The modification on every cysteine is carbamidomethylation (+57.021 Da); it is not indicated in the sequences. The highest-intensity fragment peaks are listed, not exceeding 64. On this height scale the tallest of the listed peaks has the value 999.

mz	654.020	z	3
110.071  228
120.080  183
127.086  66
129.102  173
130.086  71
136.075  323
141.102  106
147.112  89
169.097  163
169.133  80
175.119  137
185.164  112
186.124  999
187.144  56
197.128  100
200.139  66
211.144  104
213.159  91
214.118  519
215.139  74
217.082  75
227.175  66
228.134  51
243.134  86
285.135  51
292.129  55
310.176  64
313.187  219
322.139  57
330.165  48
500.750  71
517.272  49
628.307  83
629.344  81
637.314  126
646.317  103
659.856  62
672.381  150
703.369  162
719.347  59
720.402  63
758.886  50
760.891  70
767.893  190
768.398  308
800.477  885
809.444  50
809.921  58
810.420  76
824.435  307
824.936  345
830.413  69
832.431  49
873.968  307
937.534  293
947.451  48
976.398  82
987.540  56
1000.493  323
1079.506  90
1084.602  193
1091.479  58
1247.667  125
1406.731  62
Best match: NVVLESAYFHPTWIRK
Assignment confidence: 99%
Formula: C93H138N24O23
Monoisotopic mass: 1959.0367 Da
Matched intensity: 70%
From protein: Phenylalanine--tRNA ligase beta subunit (pheT, A0A2A6EHW7)
Labelled peaks: 147.112 y1, 800.477 y6, 937.534 y7, 1084.602 y8, 1247.667 y9, 659.856 y10++, 703.369 y11++, 767.893 y12++, 824.435 y13++, 873.968 y14++, 214.118 b2, 313.187 b3, 129.102 y1-H2O, 130.086 y1-NH3, 200.139 y3-NH3++, 758.886 y12-H2O++, 186.124 a2, 185.164 VL-CO internal, 213.159 VL internal, 215.139 LE-CO internal, 217.082 ES internal, 243.134 LE internal, 285.135 FH internal, 322.139 SAY internal, 330.165 LES internal, 110.071 imm(H), 120.080 imm(F), 136.075 imm(Y), 768.398 y12++ isotope, 824.936 y13++ isotope

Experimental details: Derived from Prevotella intermedia ATCC 25611 = DSM 20706. The sample: strain: ATCC 25611; medium: brain-heart infusion and tryptic soy broth with hemin, vitamin K and cysteine; time: 24 h growth. For digestion, trypsin was used. Spectra from Orbitrap Fusion Lumos.